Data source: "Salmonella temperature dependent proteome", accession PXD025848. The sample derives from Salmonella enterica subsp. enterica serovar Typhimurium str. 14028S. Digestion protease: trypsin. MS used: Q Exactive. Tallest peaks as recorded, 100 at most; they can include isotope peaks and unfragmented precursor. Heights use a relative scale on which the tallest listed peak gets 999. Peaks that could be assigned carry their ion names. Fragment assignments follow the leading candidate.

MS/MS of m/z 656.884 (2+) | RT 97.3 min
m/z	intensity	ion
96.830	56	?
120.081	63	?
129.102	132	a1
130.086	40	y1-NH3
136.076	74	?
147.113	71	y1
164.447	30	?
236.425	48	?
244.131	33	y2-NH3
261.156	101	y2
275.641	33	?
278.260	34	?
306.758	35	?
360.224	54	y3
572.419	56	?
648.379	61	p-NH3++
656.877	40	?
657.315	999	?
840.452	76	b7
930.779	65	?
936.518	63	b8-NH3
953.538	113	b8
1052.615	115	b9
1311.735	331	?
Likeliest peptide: [Carbamyl]-LALDRDIIVNK
ID confidence: doubtful, 35%